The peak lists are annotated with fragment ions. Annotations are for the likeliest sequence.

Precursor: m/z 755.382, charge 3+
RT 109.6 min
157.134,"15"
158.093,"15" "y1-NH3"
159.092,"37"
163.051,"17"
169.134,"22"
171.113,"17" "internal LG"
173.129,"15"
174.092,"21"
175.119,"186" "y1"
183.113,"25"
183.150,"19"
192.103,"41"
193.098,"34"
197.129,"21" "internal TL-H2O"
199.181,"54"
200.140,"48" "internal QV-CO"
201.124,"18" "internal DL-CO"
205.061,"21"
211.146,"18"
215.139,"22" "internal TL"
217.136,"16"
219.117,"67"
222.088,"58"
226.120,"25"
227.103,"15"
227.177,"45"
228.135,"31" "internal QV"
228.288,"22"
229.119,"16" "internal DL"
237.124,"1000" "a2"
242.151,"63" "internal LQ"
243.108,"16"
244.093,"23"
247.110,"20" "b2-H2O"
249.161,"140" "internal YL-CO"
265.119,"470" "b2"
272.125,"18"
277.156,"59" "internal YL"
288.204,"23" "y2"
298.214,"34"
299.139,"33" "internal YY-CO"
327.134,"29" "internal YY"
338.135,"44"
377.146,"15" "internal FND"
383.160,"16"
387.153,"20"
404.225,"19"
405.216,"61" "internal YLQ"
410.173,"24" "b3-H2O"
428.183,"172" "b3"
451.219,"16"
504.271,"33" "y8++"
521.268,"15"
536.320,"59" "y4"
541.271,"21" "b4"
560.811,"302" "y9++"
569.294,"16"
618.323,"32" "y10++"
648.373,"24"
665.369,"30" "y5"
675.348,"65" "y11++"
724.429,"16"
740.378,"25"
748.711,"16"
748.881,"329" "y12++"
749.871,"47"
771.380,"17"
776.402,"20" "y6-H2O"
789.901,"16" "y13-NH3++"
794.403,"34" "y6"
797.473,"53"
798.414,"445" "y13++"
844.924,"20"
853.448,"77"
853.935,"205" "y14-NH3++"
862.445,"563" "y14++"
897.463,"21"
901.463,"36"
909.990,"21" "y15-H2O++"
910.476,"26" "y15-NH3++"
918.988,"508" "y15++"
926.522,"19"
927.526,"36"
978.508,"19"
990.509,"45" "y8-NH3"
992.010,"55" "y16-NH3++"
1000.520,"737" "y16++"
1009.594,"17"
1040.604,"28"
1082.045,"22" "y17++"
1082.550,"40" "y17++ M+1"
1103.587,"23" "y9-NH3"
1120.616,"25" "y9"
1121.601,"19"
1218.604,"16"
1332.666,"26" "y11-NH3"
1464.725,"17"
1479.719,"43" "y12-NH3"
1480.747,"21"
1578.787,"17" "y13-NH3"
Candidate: TYYLQVFNDLGREEFTLR
ID confidence: 0.99
Cleavages seen: 15 of 17
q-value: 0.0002
Residues the ladder does not order: G11-R12, F15-T16

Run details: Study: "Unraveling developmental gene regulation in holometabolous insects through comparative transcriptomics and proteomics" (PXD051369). Sample organism: Bombyx mori. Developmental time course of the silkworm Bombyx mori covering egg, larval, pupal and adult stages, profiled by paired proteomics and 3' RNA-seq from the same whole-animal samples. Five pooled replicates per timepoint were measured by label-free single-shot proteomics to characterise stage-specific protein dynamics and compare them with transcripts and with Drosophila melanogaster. Recorded for this sample: material: whole animal; time: pupa, day 3 post-pupation; stage: pupa. Enzymatic digestion was performed using trypsin. Setup: Orbitrap Exploris 480, HCD.